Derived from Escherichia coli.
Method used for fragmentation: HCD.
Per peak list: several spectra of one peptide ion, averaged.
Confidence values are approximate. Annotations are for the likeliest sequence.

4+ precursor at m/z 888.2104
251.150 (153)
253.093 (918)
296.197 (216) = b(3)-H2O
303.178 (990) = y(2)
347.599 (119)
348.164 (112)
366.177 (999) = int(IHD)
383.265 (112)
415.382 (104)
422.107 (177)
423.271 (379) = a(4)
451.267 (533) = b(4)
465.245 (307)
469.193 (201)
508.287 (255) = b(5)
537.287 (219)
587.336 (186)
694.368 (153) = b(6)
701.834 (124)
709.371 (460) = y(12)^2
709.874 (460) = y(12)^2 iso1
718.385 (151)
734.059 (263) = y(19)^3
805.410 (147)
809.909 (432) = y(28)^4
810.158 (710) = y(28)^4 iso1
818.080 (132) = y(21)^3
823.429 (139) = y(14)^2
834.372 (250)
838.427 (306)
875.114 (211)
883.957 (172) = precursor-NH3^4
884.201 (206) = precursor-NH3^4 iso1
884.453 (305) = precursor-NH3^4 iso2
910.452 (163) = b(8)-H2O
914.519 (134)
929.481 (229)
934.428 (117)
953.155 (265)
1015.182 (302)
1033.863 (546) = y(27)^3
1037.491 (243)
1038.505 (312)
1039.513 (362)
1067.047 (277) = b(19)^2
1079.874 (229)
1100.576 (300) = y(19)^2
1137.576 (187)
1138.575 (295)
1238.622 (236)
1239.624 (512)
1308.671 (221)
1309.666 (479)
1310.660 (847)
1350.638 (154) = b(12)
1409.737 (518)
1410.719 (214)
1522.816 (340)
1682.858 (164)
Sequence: VTIHGWAYGIHDGLLRDLDVTATNRETLEQR
Estimated probability: 0.90
Modifications: none; Elemental formula: C155H245N47O49; Calculated monoisotopic mass: 3548.8124 Da; Intensity explained: 45%; Bond coverage: 9 of 30; Protein: Carbonic anhydrase 2 (can, P61517)